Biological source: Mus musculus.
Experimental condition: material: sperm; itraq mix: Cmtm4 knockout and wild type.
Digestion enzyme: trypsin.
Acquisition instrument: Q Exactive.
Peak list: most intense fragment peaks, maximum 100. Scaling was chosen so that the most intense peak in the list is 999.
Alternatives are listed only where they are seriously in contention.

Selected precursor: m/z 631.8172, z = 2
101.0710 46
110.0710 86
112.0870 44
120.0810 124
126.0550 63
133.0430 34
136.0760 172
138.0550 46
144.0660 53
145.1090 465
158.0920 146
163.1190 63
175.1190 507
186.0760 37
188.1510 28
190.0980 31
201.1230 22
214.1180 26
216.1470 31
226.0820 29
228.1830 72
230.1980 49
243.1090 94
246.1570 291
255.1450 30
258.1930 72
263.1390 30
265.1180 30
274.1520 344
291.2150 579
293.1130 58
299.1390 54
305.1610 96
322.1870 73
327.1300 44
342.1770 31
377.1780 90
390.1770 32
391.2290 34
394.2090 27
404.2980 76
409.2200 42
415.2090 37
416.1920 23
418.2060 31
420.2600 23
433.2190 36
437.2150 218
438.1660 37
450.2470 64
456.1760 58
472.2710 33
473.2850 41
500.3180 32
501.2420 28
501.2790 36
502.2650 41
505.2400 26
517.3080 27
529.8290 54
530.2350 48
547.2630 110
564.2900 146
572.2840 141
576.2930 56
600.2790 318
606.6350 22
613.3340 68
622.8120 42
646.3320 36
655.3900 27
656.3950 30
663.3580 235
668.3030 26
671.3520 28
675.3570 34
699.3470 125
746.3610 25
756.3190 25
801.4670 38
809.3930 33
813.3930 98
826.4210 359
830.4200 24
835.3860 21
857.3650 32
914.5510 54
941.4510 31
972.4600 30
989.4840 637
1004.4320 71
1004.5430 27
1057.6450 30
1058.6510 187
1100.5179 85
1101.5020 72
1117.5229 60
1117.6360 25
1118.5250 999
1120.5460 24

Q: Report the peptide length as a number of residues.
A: Residues: 8.

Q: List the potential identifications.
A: {"(+144.10)-EYYVNQFR": 0.99}

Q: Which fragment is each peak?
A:
- 989.4840: y7
- 175.1190: y1
- 145.1090: intact tag
- 826.4210: y6
- 274.1520: b1
- 600.2790: b3
- 246.1570: a1
- 663.3580: y5
- 437.2150: b2
- 136.0760: imm(Y)
- 158.0920: y1-NH3
- 564.2900: y4
- 572.2840: a3
- 699.3470: b4
- 120.0810: imm(F)
- 547.2630: y4-NH3
- 813.3930: b5
- 305.1610: y2-NH3
- 243.1090: int(NQ)
- 322.1870: y2
- 450.2470: y3
- 101.0710: imm(Q)
- 112.0870: imm(R-NH3)
- 622.8120: parent-H2O^2
- 409.2200: a2
- 646.3320: y5-NH3
- 433.2190: y3-NH3
- 809.3930: y6-NH3
- 390.1770: int(NQF)
- 342.1770: int(VNQ)
- 941.4510: b6
- 263.1390: int(YV)
- 972.4600: y7-NH3
- 671.3520: a4
- 214.1180: int(VN)
- 505.2400: int(YVNQ)